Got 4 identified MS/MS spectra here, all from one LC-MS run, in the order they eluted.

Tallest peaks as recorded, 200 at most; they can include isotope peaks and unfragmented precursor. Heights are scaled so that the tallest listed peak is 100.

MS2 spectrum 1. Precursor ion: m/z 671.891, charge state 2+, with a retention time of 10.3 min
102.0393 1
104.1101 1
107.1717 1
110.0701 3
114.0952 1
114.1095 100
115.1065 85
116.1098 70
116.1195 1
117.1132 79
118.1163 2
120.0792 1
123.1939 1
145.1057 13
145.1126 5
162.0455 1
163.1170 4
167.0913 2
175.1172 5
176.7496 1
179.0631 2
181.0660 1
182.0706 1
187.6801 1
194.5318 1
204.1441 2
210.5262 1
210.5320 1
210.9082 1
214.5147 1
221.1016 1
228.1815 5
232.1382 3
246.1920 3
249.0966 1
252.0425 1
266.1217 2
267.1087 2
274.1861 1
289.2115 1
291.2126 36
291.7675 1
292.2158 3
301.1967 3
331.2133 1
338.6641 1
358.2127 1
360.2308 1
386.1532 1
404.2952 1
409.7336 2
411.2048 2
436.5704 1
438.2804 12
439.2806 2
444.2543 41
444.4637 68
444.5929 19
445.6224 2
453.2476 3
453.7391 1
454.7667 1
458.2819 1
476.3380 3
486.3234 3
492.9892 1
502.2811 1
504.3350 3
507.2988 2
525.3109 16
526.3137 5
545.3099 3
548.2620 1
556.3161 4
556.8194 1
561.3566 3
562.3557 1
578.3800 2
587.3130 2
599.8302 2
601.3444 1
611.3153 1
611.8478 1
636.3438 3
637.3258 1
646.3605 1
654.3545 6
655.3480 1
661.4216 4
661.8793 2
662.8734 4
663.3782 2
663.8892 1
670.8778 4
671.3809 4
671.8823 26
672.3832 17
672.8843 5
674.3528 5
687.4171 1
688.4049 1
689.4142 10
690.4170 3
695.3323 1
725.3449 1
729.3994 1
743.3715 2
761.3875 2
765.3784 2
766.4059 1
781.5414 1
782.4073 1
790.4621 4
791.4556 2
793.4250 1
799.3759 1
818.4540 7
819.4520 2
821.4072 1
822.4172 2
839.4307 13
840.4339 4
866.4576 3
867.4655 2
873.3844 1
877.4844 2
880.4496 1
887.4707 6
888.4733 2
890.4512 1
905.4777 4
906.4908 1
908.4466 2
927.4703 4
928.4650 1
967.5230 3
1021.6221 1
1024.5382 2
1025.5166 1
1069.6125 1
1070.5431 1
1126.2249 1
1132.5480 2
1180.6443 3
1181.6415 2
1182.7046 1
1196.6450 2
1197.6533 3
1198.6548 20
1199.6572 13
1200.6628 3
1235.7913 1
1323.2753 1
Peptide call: [iTRAQ4plex]-SK[iTRAQ4plex]GQESFK[iTRAQ4plex]
How sure: 99%
Modifications: an iTRAQ 4-plex tag on the N-terminus, an iTRAQ 4-plex tag on K2 and an iTRAQ 4-plex tag on K8 | Order taken from the database: none
Fragment annotation:
291.2126	y1+
438.2804	y2+
525.3109	y3+
654.3545	y4+
782.4073	y5+
839.4307	y6+
556.3161	y7++
232.1382	b1+
504.3350	b2+
561.3566	b3+
689.4142	b4+
818.4540	b5+
409.7336	b5++
905.4777	b6+
453.2476	b6++
274.1861	y1-NH3+
507.2988	y3-H2O+
636.3438	y4-H2O+
637.3258	y4-NH3+
765.3784	y5-NH3+
486.3234	b2-H2O+
887.4707	b6-H2O+
204.1441	a1+
476.3380	a2+
661.4216	a4+
790.4621	a5+
662.8734	parent-H2O++
671.8823	parent++
458.2819	int. K[iTRAQ4plex]GQ
120.0792	Imm-F
114.1095	reporter
115.1065	reporter
116.1098	reporter
116.1195	reporter
117.1132	reporter
118.1163	reporter M+1
292.2158	y1+ M+1
439.2806	y2+ M+1
526.3137	y3+ M+1
556.8194	y7++ M+1
562.3557	b3+ M+1
663.3782	parent-H2O++ M+1
672.3832	parent++ M+1
672.8843	parent++ M+2
690.4170	b4+ M+1
819.4520	b5+ M+1
840.4339	y6+ M+1
888.4733	b6-H2O+ M+1

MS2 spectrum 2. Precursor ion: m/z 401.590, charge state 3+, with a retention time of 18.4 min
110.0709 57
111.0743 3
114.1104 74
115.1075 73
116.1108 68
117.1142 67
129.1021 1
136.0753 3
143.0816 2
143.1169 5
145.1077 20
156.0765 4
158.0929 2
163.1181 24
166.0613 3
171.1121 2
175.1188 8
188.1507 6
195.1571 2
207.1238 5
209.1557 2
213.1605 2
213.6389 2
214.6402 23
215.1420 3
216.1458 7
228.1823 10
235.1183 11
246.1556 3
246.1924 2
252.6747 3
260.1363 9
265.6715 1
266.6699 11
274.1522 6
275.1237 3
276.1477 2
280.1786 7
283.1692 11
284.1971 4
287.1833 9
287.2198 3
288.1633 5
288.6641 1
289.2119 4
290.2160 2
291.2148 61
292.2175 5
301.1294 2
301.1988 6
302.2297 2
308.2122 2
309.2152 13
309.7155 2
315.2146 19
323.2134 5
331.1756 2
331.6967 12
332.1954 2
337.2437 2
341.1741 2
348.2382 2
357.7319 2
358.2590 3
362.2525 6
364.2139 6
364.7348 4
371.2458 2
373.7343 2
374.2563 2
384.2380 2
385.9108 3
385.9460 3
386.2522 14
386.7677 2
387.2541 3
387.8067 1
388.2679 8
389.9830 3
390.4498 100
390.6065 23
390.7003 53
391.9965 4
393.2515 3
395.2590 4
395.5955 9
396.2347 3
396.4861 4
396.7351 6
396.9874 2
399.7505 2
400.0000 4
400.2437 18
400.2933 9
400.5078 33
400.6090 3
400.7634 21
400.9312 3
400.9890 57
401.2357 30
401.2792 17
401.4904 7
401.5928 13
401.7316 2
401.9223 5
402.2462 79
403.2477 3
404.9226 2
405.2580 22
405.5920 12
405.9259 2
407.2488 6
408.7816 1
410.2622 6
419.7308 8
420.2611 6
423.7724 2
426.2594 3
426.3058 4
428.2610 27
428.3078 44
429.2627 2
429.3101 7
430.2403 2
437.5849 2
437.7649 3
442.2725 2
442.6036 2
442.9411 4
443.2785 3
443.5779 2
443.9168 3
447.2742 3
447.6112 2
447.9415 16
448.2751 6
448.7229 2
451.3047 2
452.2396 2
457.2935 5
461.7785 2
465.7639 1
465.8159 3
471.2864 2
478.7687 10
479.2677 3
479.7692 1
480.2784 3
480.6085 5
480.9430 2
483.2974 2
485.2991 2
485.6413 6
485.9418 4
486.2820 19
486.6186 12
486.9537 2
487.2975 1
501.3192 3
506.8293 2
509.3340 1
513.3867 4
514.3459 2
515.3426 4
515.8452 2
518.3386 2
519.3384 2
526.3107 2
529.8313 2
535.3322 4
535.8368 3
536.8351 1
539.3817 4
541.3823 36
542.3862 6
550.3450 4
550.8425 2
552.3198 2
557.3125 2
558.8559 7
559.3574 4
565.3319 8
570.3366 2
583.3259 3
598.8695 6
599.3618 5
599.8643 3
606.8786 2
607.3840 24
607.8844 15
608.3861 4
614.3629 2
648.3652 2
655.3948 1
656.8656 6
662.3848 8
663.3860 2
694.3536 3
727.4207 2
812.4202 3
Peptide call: [iTRAQ4plex]-AVLIPHHK[iTRAQ4plex]
How sure: 95%
Modifications: an iTRAQ 4-plex tag on the N-terminus and an iTRAQ 4-plex tag on K8 | Order taken from the database: none
Fragment annotation:
291.2148	y1+
214.6402	y2++
565.3319	y3+
283.1692	y3++
662.3848	y4+
331.6967	y4++
216.1458	b1+
315.2146	b2+
541.3823	b4+
410.2622	y2-H2O+
188.1507	a1+
287.2198	a2+
513.3867	a4+
401.5928	parent+++
110.0709	Imm-H
145.1077	tag ion
114.1104	reporter
115.1075	reporter
116.1108	reporter
117.1142	reporter
111.0743	Imm-H M+1
215.1420	y2++ M+1
292.2175	y1+ M+1
332.1954	y4++ M+1
542.3862	b4+ M+1
663.3860	y4+ M+1

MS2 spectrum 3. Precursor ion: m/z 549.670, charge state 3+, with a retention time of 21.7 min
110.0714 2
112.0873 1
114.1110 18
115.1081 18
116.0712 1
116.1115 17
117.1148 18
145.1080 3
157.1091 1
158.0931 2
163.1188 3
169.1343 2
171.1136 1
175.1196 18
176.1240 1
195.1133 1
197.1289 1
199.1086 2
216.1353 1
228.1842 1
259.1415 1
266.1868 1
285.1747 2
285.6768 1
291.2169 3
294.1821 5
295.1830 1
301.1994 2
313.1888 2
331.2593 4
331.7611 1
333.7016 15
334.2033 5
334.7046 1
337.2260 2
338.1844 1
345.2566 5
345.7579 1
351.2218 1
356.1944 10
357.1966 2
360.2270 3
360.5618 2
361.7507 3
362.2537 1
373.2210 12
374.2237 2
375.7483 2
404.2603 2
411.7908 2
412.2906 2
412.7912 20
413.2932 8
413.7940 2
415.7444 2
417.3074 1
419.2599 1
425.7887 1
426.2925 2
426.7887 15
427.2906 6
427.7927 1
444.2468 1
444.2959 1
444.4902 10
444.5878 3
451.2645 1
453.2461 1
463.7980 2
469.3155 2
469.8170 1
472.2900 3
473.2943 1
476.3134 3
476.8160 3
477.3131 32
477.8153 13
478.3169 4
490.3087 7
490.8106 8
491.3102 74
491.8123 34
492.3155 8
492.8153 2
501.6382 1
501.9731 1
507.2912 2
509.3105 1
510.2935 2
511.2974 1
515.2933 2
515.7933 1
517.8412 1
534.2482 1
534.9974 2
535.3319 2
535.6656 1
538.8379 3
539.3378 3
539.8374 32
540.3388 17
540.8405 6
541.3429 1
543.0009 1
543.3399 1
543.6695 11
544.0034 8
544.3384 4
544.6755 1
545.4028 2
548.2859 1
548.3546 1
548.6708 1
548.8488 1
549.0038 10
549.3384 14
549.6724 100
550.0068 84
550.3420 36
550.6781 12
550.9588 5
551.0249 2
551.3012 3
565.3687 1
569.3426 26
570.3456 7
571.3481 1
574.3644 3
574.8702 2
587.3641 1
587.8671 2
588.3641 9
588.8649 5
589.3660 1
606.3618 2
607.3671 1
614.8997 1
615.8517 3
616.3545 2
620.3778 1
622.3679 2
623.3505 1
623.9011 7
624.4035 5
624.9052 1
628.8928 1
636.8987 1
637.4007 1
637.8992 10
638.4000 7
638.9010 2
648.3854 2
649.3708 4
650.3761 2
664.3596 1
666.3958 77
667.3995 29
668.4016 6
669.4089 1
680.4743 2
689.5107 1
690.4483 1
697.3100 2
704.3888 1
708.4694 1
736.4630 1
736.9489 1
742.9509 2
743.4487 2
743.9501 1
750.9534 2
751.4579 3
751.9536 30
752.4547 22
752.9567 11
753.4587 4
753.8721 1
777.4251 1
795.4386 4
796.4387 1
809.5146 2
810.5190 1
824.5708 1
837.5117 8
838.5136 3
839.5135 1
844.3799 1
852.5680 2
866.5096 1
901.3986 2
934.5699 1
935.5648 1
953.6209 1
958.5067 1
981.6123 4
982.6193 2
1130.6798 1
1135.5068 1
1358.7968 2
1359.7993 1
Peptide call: [iTRAQ4plex]-K[iTRAQ4plex]K[iTRAQ4plex]YEPPVPTR
How sure: 99%
Modifications: an iTRAQ 4-plex tag on the N-terminus, an iTRAQ 4-plex tag on K1 and an iTRAQ 4-plex tag on K2 | Order taken from the database: P8-T9
Fragment annotation:
175.1196	y1+
373.2210	y3+
472.2900	y4+
569.3426	y5+
285.1747	y5++
666.3958	y6+
333.7016	y6++
795.4386	y7+
958.5067	y8+
615.8517	y9++
417.3074	b1+
689.5107	b2+
345.2566	b2++
852.5680	b3+
426.7887	b3++
981.6123	b4+
491.3102	b4++
539.8374	b5++
588.3641	b6++
637.8992	b7++
736.9489	b9++
157.1091	y1-H2O+
158.0931	y1-NH3+
259.1415	y2-NH3+
356.1944	y3-NH3+
648.3854	y6-H2O+
649.3708	y6-NH3+
777.4251	y7-H2O+
628.8928	b7-H2O++
824.5708	a3+
953.6209	a4+
543.6695	parent-H2O+++
549.6724	parent+++
169.1343	int. PV-CO
171.1136	int. PT-CO
195.1133	int. PP
197.1289	int. PV
199.1086	int. PT
294.1821	int. PPV
112.0873	Imm-R-NH3
114.1110	reporter
115.1081	reporter
116.1115	reporter
117.1148	reporter
176.1240	y1+ M+1
285.6768	y5++ M+1
295.1830	int. PPV M+1
334.2033	y6++ M+1
334.7046	y6++ M+2
345.7579	b2++ M+1
357.1966	y3-NH3+ M+1
374.2237	y3+ M+1
427.2906	b3++ M+1
427.7927	b3++ M+2
473.2943	y4+ M+1
491.8123	b4++ M+1
492.3155	b4++ M+2
492.8153	b4++ M+3
540.3388	b5++ M+1
540.8405	b5++ M+2
541.3429	b5++ M+3
544.0034	parent-H2O+++ M+1
544.3384	parent-H2O+++ M+2
544.6755	parent-H2O+++ M+3
550.0068	parent+++ M+1
550.3420	parent+++ M+2
550.6781	parent+++ M+3
570.3456	y5+ M+1
571.3481	y5+ M+2
588.8649	b6++ M+1
589.3660	b6++ M+2
616.3545	y9++ M+1
638.4000	b7++ M+1
638.9010	b7++ M+2
650.3761	y6-NH3+ M+1
667.3995	y6+ M+1
668.4016	y6+ M+2
669.4089	y6+ M+3
796.4387	y7+ M+1
982.6193	b4+ M+1

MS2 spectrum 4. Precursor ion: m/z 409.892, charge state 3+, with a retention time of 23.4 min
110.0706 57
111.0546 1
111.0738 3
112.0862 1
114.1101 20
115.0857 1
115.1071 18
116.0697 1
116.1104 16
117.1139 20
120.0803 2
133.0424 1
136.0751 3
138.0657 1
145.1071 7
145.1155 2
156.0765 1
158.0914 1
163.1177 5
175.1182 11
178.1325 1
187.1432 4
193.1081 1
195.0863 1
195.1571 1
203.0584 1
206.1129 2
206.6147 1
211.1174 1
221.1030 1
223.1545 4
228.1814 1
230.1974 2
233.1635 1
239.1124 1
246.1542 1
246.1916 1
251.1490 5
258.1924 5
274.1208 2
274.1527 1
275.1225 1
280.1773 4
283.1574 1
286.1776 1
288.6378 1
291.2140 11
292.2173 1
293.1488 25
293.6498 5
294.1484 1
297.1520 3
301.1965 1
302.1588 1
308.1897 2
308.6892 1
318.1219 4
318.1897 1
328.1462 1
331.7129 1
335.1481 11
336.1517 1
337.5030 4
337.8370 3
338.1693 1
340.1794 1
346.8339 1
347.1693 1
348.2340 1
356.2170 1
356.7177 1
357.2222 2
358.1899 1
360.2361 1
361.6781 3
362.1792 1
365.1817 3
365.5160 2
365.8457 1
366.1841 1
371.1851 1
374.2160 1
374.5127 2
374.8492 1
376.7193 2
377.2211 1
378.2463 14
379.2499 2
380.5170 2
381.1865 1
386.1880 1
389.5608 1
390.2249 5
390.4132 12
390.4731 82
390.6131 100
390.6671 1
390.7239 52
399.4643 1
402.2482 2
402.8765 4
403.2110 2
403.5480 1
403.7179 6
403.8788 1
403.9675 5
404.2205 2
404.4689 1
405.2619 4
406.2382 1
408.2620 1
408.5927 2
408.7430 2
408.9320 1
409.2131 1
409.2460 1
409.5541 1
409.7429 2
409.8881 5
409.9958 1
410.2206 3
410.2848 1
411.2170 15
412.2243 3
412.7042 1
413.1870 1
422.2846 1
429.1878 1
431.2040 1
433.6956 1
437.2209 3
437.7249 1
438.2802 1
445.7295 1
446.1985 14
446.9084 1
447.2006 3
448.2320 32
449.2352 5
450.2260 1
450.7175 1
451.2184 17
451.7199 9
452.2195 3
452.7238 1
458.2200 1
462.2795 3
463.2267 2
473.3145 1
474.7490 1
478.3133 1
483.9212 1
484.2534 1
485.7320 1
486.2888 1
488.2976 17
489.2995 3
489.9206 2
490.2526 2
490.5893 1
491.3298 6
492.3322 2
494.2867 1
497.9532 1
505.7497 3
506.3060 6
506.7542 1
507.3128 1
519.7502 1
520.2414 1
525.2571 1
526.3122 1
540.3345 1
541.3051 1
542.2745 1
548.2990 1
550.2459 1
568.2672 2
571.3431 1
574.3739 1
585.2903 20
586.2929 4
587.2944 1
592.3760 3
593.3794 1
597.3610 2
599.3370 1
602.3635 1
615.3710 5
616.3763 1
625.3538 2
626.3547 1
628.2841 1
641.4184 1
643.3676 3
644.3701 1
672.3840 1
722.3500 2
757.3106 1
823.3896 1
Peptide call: [iTRAQ4plex]-IFTHHLC[Carbamidomethyl]R
How sure: 99%
Modifications: an iTRAQ 4-plex tag on the N-terminus and carbamidomethylation on C7 | Order taken from the database: none
Fragment annotation:
175.1182	y1+
335.1481	y2+
448.2320	y3+
585.2903	y4+
293.1488	y4++
722.3500	y5+
361.6781	y5++
823.3896	y6+
485.7320	y7++
258.1924	b1+
405.2619	b2+
506.3060	b3+
643.3676	b4+
158.0914	y1-NH3+
318.1219	y2-NH3+
431.2040	y3-NH3+
568.2672	y4-NH3+
488.2976	b3-H2O+
625.3538	b4-H2O+
230.1974	a1+
478.3133	a3+
615.3710	a4+
409.8881	parent+++
211.1174	int. TH-CO
221.1030	int. TH-H2O
223.1545	int. HL-CO
239.1124	int. TH
251.1490	int. HL
274.1208	int. LC[Carbamidomethyl]
275.1225	int. HH
110.0706	Imm-H
112.0862	Imm-R-NH3
120.0803	Imm-F
133.0424	Imm-C(cam)
145.1071	tag ion
114.1101	reporter
115.1071	reporter
116.1104	reporter
117.1139	reporter
111.0738	Imm-H M+1
293.6498	y4++ M+1
294.1484	y4++ M+2
336.1517	y2+ M+1
362.1792	y5++ M+1
410.2206	parent+++ M+1
449.2352	y3+ M+1
489.2995	b3-H2O+ M+1
507.3128	b3+ M+1
586.2929	y4+ M+1
587.2944	y4+ M+2
616.3763	a4+ M+1
626.3547	b4-H2O+ M+1
644.3701	b4+ M+1

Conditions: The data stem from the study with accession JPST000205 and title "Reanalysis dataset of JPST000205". Taxonomy: Homo sapiens. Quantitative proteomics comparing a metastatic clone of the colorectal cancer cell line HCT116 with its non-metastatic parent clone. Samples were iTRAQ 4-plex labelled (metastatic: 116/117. Experimental condition: strain: HCT116; material: cells; health: colorectal cancer; itraq mix: metastatic clone (116, 117) vs non-metastatic parent clone (114, 115). Digestion enzyme: trypsin. What were the spectra measured on? LTQ Orbitrap Velos.